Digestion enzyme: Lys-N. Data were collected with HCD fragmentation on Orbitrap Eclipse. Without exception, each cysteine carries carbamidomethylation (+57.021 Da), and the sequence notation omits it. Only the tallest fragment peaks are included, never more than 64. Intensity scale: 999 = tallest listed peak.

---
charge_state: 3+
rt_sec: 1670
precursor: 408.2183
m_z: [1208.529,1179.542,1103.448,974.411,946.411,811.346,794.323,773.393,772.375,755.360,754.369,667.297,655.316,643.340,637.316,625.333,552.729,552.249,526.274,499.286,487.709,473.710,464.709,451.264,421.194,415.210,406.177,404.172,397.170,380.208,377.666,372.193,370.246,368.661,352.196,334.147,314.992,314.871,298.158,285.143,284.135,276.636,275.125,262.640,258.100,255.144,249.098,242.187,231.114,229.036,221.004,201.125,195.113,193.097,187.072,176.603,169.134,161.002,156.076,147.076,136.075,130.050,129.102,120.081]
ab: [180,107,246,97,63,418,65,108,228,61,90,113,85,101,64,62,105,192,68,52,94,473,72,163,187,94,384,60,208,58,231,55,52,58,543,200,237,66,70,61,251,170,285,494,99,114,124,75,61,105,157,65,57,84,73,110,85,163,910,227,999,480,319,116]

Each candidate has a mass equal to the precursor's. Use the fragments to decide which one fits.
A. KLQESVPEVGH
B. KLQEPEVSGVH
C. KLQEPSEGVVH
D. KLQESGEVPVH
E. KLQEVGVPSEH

Candidate D. How many b and y ions match? 4 for A, 5 for B, 5 for C, 10 for D and 4 for E.

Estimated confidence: very strong
Annotation: 156.076 [y1], 352.196 [y3], 772.375 [b7], 451.264 [y4], 255.144 [y2], 176.603 [y3++], 643.340 [b6], 754.369 [b7-H2O], 242.187 [b2], 625.333 [b6-H2O], 755.360 [b7-NH3], 370.246 [b3], 499.286 [b4]